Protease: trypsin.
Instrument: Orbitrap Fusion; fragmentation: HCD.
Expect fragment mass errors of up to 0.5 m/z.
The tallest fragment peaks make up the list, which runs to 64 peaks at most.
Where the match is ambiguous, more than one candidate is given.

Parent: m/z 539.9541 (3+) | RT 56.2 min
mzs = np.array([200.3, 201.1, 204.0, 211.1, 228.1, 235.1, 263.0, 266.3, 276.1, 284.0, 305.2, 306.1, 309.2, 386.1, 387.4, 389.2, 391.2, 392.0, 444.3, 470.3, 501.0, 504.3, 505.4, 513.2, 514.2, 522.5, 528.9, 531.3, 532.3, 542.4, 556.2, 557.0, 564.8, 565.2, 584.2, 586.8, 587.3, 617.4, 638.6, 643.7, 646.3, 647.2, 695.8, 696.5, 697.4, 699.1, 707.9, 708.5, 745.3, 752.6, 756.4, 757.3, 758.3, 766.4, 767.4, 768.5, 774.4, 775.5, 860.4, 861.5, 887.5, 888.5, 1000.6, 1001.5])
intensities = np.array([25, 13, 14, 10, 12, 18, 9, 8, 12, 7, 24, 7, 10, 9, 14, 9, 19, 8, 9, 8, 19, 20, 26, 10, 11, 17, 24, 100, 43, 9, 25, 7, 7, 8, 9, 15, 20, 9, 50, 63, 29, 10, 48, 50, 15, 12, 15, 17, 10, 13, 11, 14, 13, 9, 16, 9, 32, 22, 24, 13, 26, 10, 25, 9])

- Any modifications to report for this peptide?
  Negative.

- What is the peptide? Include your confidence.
  NLDFQLIKDPETGK
P(correct): 99%
Alternatives: none found

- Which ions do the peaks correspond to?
  531.3 y5 | 638.6 y11^2 | 695.8 y12^2 | 532.3 y5 13C | 774.4 y7 | 646.3 y6 | 887.5 y8 | 1000.6 y9 | 305.2 y3 | 501.0 y9^2 | 707.9 b12^2 | 204.0 y2 | 752.6 y13^2 | 228.1 b2 | 514.2 y5-NH3 | 513.2 y5-H2O | 888.5 y8 13C | 647.2 y6 13C | 211.1 b2-NH3 | 1001.5 y9 13C | 444.3 y8^2 | 266.3 y5^2 | 565.2 y10^2

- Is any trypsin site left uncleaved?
  The chain stayed uncut after K8, which makes 1.